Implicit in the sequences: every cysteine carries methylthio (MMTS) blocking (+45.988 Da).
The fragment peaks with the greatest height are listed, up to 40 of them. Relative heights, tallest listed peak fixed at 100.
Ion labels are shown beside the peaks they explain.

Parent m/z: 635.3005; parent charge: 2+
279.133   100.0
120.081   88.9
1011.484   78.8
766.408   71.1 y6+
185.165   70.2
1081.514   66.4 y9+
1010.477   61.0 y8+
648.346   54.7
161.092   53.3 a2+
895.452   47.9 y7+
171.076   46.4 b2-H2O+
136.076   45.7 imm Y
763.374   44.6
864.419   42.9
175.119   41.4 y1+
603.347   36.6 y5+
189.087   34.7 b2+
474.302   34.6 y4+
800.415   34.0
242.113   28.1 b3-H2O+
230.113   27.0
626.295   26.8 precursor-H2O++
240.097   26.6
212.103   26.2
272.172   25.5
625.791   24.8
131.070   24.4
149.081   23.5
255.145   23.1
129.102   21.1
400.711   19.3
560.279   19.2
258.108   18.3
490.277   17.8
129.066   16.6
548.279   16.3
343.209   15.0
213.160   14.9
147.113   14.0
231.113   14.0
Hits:
1. TSADEYESLVR (prob. 99%)
Modifications: none
Chemical formula: C53H84N14O22
Monoisotopic mass: 1268.5885 Da
Precursor mass error: -1.6 ppm
Matched intensity: 40%
Backbone bonds with an ion: 7 of 10
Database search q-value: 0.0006
Neutral mass: 1268.586 Da
Specificity: one end was not made by the enzyme

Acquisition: Taxon: Marchantia polymorpha. Protease for the digest: trypsin. Recorded with HCD fragmentation (instrument: Orbitrap Exploris 480).